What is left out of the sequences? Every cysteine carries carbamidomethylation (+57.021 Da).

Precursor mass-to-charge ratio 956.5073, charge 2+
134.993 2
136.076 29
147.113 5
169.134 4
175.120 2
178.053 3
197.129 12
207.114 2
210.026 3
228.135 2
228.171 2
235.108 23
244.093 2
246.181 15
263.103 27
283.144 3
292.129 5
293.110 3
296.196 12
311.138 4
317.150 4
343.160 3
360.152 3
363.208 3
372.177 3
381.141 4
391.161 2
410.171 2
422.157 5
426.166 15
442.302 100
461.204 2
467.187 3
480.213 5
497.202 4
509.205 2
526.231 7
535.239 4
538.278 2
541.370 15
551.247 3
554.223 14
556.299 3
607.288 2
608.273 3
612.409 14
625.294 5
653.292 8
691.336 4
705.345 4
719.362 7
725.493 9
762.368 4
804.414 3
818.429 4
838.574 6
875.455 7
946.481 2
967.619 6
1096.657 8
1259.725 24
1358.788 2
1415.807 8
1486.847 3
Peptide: DFYAGVYEELLAVPVVK (confidence 0.99)
Formula: C92H138N18O26 | Theoretical neutral mass: 1911.0030 Da | Source protein: Putative proline--tRNA ligase YHR020W (YHR020W, P38708) | Precursor neutral mass: 1911.000 Da | Order taken from the database: D1-F2, P14-V15
Ions assigned: imm. Y = 136.076; y(1) = 147.113; VP-CO internal = 169.134; VP internal = 197.129; AGV internal = 228.135; y(2)-H2O = 228.171; a(2) = 235.108; y(2) = 246.181; b(2) = 263.103; FY-CO internal = 283.144; YAG internal = 292.129; VPV internal = 296.196; FY internal = 311.138; EEL internal = 372.177; YEE internal = 422.157; b(3) = 426.166; y(4) = 442.302; b(4) = 497.202; a(5) = 526.231; YEEL internal = 535.239; y(5) = 541.370; b(5) = 554.223; y(6) = 612.409; a(6) = 625.294; b(6) = 653.292; y(7) = 725.493; y(8) = 838.574; y(9) = 967.619; y(10) = 1096.657; y(11) = 1259.725; y(12) = 1358.788; y(13) = 1415.807; y(14) = 1486.847

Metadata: Species listed for the study: Chlamydomonas reinhardtii and Saccharomyces cerevisiae. Recorded for this sample: material: cell lysate; medium: full medium with 2% glucose; extract: GFP-Trap co-immunoprecipitation, on-bead tryptic digest. Protease for the digest: trypsin. Data were collected on Q Exactive HF. Peaks come from MaxQuant's processed lists, in which most multiply charged fragments are given as 1+.